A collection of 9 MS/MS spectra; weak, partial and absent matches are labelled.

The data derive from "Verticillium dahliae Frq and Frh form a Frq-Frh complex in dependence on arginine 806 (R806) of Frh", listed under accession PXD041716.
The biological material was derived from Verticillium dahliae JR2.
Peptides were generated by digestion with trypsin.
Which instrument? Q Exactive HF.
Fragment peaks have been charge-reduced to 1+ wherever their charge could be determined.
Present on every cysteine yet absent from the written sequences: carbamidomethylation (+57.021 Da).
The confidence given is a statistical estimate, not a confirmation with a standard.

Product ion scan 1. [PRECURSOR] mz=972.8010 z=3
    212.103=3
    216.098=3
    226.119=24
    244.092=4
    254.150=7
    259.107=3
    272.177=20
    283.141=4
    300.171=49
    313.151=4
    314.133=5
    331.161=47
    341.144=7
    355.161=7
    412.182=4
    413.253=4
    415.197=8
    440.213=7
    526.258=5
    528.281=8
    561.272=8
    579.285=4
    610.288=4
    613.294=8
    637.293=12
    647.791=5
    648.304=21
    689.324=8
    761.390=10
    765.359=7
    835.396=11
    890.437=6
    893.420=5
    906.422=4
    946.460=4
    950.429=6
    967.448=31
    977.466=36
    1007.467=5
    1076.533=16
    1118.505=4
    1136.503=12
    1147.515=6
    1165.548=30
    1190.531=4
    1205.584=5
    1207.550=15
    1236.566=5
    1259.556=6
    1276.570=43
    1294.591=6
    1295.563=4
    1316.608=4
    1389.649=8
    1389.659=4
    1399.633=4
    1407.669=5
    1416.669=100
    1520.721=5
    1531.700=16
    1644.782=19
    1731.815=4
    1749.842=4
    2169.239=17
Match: NRSDAYVSTQDGLLDADIFICGSKDR (0.25)
Measured neutral mass: 2915.381 Da
Labelled peaks: 647.791 b12++, 835.396 y7+, 893.420 b8+, 1276.570 b12-H2O+, 1294.591 b12+, 1389.649 b13-H2O+, 1407.669 b13+, 1520.721 b14+

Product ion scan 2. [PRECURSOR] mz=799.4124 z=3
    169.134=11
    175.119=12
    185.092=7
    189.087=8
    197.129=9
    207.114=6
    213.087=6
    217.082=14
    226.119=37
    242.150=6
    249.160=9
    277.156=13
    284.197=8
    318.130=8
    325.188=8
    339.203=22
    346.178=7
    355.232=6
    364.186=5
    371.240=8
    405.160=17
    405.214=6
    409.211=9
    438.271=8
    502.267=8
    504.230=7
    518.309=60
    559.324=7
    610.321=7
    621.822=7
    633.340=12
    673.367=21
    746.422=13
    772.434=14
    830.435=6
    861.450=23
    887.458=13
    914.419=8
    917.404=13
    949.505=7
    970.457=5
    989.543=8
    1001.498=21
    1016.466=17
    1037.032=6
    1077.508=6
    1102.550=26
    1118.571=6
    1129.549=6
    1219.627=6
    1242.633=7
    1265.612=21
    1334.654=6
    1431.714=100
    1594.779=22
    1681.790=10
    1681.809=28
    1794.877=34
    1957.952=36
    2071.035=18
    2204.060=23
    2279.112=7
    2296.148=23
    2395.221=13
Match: no reliable match
Measured neutral mass: 2395.215 Da

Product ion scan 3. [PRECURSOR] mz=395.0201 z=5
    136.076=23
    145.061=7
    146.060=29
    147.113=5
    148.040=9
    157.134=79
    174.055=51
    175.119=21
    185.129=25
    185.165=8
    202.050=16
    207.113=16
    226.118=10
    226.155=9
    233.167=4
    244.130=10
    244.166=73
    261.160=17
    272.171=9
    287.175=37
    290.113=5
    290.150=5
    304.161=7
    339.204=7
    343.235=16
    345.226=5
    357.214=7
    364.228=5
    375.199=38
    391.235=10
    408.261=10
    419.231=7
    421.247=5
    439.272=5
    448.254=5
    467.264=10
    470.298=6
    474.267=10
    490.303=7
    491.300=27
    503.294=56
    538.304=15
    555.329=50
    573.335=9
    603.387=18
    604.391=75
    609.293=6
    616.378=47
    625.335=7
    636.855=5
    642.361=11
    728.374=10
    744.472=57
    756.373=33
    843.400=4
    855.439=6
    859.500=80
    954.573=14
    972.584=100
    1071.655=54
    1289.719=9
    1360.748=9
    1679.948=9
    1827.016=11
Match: no peptide assigned
Measured neutral mass: 1970.064 Da

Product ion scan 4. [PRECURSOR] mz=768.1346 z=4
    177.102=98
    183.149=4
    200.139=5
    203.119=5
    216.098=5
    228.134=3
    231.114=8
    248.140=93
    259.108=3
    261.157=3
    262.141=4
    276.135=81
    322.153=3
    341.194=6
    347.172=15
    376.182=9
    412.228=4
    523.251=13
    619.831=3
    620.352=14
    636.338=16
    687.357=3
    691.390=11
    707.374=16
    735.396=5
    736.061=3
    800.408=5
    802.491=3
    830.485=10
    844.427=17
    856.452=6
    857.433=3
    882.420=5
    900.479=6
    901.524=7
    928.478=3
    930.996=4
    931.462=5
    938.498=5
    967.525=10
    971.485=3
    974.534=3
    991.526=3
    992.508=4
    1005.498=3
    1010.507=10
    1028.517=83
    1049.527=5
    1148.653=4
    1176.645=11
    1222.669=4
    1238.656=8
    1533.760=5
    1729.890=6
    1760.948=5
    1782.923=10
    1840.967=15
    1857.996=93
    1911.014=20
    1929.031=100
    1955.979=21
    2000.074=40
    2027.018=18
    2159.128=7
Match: no peptide assigned
Measured neutral mass: 3068.509 Da

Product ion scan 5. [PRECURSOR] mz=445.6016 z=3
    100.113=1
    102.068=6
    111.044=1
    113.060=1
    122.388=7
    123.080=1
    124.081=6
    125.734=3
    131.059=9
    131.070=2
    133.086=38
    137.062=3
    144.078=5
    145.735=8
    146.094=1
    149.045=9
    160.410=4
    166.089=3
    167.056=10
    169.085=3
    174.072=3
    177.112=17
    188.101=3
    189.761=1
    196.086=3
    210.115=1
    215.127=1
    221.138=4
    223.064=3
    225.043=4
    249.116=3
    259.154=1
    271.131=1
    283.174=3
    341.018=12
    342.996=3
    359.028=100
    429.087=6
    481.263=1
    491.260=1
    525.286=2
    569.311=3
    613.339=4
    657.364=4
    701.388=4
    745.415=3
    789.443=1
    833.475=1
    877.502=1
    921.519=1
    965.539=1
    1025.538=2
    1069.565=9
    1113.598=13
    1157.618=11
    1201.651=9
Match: none found
Measured neutral mass: 1333.783 Da

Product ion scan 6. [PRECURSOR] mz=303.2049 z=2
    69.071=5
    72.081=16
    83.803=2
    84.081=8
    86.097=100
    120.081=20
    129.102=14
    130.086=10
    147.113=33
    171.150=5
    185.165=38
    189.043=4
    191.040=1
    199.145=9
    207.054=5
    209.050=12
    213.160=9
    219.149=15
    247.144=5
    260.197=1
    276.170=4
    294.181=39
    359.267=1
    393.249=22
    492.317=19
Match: no peptide assigned
Measured neutral mass: 604.395 Da

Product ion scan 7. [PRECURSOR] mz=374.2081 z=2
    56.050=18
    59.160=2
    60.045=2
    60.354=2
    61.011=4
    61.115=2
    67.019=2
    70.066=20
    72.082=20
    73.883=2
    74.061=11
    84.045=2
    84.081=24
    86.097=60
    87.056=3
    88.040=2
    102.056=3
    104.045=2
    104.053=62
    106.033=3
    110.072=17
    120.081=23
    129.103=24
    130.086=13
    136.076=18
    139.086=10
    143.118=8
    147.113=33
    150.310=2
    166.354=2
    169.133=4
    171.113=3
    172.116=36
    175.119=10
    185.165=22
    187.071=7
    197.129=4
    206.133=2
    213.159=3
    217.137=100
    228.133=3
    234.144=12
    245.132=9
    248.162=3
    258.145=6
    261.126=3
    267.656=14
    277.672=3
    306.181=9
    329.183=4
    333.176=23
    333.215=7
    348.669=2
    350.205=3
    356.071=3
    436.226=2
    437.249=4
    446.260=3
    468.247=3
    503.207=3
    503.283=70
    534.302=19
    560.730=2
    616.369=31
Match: MLGLGEK (0.90)
Modifications: none; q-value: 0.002; Measured neutral mass: 746.402 Da
Labelled peaks: 84.045 Imm-E-H2O, 84.081 Imm-K-NH3, 86.097 Imm-L/I, 102.056 Imm-E, 104.053 Imm-M, 129.103 y1-H2O+, 130.086 y1-NH3+, 143.118 int(LG-CO), 147.113 y1+, 171.113 int(LG), 187.071 int(GE), 217.137 a2+, 228.133 int(GLG), 245.132 b2+, 258.145 y2-H2O+, 333.176 y3+, 446.260 y4+, 503.283 y5+, 616.369 y6+

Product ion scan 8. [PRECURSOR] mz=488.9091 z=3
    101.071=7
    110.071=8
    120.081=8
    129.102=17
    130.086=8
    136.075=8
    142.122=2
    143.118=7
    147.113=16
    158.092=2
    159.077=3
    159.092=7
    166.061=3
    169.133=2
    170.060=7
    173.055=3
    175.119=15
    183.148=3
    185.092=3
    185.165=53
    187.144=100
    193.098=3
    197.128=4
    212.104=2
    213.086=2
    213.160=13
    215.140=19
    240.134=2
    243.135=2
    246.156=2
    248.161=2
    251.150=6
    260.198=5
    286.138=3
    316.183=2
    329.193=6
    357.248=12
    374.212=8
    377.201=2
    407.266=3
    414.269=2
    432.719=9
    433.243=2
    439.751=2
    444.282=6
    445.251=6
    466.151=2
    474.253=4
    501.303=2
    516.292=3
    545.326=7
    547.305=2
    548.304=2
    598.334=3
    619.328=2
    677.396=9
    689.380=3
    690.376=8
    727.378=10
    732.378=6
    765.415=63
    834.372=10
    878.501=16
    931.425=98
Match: no reliable match
Measured neutral mass: 1463.705 Da

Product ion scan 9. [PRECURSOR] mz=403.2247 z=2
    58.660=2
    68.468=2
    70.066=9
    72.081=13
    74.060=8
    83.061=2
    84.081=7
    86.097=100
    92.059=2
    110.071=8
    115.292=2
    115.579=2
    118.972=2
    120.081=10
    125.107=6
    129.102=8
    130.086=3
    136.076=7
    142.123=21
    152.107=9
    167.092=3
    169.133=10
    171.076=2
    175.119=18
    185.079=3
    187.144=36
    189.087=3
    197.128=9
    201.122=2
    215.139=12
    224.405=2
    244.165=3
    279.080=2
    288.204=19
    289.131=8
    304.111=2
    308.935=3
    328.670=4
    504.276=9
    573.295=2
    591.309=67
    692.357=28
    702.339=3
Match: LTSSELR (0.85)
Modifications: none; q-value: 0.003; Measured neutral mass: 804.435 Da
Labelled peaks: 74.060 Imm-T, 86.097 Imm-L/I, 171.076 int(TS-H2O), 175.119 y1+, 187.144 a2+, 189.087 int(TS), 197.128 b2-H2O+, 215.139 b2+, 288.204 y2+, 304.111 int(SSE), 504.276 y4+, 573.295 y5-H2O+, 591.309 y5+, 692.357 y6+